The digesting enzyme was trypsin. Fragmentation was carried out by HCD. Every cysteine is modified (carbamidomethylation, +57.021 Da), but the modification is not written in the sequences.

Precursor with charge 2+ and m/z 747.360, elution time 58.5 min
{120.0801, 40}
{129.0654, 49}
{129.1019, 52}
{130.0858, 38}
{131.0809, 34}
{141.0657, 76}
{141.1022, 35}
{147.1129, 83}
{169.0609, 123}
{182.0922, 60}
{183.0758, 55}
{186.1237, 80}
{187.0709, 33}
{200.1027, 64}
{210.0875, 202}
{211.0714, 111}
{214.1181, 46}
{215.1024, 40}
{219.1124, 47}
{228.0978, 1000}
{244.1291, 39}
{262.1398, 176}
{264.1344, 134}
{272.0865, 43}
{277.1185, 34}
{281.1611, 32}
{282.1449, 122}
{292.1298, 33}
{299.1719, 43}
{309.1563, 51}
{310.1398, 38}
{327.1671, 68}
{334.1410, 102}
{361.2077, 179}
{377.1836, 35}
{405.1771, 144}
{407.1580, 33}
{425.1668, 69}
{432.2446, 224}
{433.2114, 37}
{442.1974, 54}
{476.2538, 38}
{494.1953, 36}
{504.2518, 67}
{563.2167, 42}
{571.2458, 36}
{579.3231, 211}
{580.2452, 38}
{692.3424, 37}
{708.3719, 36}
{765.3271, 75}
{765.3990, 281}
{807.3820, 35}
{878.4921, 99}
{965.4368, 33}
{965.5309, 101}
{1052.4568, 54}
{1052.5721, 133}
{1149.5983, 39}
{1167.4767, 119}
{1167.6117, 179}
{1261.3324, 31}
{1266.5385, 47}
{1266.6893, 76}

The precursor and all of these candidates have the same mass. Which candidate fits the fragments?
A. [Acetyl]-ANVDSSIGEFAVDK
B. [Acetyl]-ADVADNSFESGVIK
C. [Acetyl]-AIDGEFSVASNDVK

Option A. Matched b and y ions per candidate: 7 for A, 1 for B and 2 for C.

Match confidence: high, 99%
Ions assigned:
228.10 → b2
432.24 → y4
210.09 → b2-H2O
361.21 → y3
262.14 → y2
405.18 → GEFA internal
169.06 → GE-H2O internal
211.07 → b2-NH3
334.14 → GEF internal
147.11 → y1
186.12 → NV-CO internal
425.17 → b4-NH3
327.17 → b3
200.10 → a2
442.20 → b4
129.10 → y1-H2O
309.16 → b3-H2O
219.11 → FA internal
214.12 → NV internal
299.17 → a3
120.08 → imm F
215.10 → VD internal
244.13 → y2-H2O
130.09 → y1-NH3
310.14 → b3-NH3
433.21 → FAVD internal
277.12 → EF internal
187.07 → GE internal